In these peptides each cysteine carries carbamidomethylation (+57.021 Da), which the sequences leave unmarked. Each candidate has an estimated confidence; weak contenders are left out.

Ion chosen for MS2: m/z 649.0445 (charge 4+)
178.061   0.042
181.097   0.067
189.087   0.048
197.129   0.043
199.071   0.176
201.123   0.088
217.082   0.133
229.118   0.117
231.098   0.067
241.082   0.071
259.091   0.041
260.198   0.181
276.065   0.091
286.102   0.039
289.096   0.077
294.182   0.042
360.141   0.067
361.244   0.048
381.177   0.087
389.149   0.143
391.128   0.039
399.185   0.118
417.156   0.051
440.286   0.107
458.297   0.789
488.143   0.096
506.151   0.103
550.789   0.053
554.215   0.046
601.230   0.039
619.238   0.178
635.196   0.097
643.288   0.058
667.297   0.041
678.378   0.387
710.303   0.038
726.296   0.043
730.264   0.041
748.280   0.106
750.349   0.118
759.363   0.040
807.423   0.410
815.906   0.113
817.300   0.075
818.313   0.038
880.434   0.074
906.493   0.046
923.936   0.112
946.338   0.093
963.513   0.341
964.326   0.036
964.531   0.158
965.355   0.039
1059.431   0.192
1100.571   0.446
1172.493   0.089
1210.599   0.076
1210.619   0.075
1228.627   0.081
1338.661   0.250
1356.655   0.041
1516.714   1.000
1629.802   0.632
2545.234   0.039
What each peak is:
260.198 y2
361.244 y3
458.297 y4
678.378 y6
807.423 y7
906.493 y8
963.513 y9
1100.571 y10
550.789 y10++
1228.627 y11
1516.714 y13
1629.802 y14
229.118 b2
389.149 b3
619.238 b5
748.280 b6
440.286 y4-H2O
1210.619 y11-H2O
750.349 y13-NH3++
601.230 b5-H2O
730.264 b6-H2O
817.300 b7-H2O
946.338 b8-H2O
1059.431 b9-H2O
201.123 a2
189.087 internal ES-CO
199.071 internal ES-H2O
217.082 internal ES
231.098 internal TE
241.082 internal EE-H2O
259.091 internal EE
276.065 internal DC
289.096 internal CQ
360.141 internal TEE
391.128 internal CTE
417.156 internal CQQ
506.151 internal DCTE
554.215 internal CQQH
Shortlist:
- IDCTEESELCQQHGVEGYPTLK	99%
Precursor error: +0.6 ppm | Intensity explained: 78% | Bond coverage: 15 of 21 | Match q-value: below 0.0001 | Protein match: Protein disulfide-isomerase (SMACR_00384, A0A8S8ZR77) | Residues: 77-98 | Species: Sordaria macrospora | Precursor neutral mass: 2592.149 Da | Stretches of unproven order: I1-D2, T4-E5, S7-E8, C10-Q11, G17-Y18, L21-K22

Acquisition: Source species: Sordaria macrospora. Conditions of this sample: strain: R19027 (wild type); genotype: wild type; genome: PRJNA391581; material: mycelium; time: 7 days; medium: BMM liquid medium; method: trypsin digestion, pH 8. The protease used was trypsin.